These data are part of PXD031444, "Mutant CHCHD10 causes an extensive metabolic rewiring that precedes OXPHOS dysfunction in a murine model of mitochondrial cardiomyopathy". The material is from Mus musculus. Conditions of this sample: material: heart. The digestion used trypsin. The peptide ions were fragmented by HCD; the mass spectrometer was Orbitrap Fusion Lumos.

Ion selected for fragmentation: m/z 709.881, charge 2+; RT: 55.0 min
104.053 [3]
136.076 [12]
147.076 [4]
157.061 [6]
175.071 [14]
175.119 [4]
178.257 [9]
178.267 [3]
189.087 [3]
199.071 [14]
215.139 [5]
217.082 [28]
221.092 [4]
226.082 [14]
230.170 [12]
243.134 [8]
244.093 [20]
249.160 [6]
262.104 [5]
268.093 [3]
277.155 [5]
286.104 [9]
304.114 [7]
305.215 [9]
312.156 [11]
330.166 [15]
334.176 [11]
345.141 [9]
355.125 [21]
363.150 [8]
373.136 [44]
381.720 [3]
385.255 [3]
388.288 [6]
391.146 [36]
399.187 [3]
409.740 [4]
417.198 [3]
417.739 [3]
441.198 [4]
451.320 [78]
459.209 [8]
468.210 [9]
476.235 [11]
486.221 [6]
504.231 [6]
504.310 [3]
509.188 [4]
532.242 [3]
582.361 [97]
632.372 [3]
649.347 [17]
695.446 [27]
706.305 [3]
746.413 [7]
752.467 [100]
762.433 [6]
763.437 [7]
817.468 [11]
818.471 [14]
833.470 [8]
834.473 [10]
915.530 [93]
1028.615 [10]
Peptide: SSSEIYGLMK[TMTpro]
Probability correct: 99%
Alternative assignments: none
Elemental formula: C56[13C]7H104N12[15N]2O20S | Bond coverage: 8 of 9 | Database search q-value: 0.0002 | Measured neutral mass: 1417.747 Da
Fragment annotation: 451.320 = y1 | 582.361 = y2 | 695.446 = y3 | 752.467 = y4 | 915.530 = y5 | 1028.615 = y6 | 175.071 = b2 | 262.104 = b3 | 391.146 = b4 | 504.231 = b5 | 157.061 = b2-H2O | 244.093 = b3-H2O | 373.136 = b4-H2O | 486.221 = b5-H2O | 706.305 = b7-H2O | 147.076 = a2 | 363.150 = a4 | 476.235 = a5 | 189.087 = internal SE-CO | 199.071 = internal SE-H2O | 215.139 = internal EI-CO | 217.082 = internal SE | 221.092 = internal YG | 243.134 = internal EI | 249.160 = internal IY-CO | 277.155 = internal IY | 286.104 = internal SSE-H2O | 304.114 = internal SSE | 312.156 = internal SEI-H2O | 330.166 = internal SEI | 334.176 = internal IYG | 417.198 = internal SSEI | 104.053 = imm. M | 136.076 = imm. Y | 305.215 = cleaved tag